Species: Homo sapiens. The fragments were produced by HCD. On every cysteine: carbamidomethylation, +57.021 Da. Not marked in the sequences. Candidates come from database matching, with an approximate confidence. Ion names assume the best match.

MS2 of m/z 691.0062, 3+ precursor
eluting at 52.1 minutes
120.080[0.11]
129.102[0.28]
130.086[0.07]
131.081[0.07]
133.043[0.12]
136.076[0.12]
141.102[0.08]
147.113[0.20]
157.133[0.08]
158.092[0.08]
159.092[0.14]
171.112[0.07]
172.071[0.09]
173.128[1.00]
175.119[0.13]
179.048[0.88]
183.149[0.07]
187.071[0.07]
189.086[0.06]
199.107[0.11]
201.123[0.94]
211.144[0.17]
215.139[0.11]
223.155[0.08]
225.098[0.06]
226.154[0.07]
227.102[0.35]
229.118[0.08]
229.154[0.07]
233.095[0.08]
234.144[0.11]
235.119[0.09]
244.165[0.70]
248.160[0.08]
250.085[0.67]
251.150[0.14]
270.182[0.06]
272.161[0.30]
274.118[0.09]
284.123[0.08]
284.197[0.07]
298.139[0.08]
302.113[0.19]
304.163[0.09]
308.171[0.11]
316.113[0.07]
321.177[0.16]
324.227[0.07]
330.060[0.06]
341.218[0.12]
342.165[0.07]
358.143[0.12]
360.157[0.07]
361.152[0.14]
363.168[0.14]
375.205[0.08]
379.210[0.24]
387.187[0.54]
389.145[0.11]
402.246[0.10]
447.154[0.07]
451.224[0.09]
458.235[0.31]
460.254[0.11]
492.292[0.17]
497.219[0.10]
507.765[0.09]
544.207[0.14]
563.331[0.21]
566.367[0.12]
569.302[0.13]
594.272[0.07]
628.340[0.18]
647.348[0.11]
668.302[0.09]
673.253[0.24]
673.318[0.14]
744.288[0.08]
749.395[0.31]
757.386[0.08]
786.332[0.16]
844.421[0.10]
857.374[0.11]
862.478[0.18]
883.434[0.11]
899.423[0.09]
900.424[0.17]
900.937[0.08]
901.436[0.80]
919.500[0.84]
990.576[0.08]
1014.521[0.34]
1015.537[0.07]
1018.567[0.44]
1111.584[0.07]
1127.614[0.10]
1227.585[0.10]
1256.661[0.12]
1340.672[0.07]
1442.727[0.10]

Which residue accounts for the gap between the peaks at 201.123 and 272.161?
The difference is 71.038, which corresponds to alanine (A), residue mass 71.037.

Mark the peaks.
- 147.11: y1 +K
- 234.14: y2 +S
- 321.18: y3 +S
- 458.24: y4 +H
- 628.34: y6 +GI
- 757.39: y7 +E
- 844.42: y8 +S
- 901.44: y9 +G
- 451.22: y9²⁺
- 1014.52: y10 +L
- 507.77: y10²⁺
- 1127.61: y11 +L
- 1256.66: y12 +E
- 1442.73: y14 +GE
- 900.42: y17²⁺ +PEM
- 201.12: b2 +SL
- 272.16: b3 +A
- 1227.59: b12
- 129.10: y1-H2O
- 130.09: y1-NH3
- 883.43: y9-H2O
- 668.30: b7-H2O
- 173.13: a2
- 244.17: a3
- 284.20: internal LLG
- 298.14: internal APE
- 308.17: internal GIH
- 316.11: internal GEE
- 358.14: internal PEM
- 387.19: internal LGSE
- 447.15: internal EMGE
- 544.21: internal PEMGE
- 673.25: internal PEMGEE

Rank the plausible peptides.
1. SLAPEMGEELLGSEGIHSSK 99%

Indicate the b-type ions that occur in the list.
b2, b3 and b12.

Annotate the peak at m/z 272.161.
m/z 272.161 = b3; the first 3 residues (SLA), charge 1+.

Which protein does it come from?
E3 ubiquitin-protein ligase RNF169 (RNF169, Q8NCN4), residues 454 to 473.

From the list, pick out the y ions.
y1, y2, y3, y4, y6, y7, y8, y9, y10, y11, y12, y14 and y17.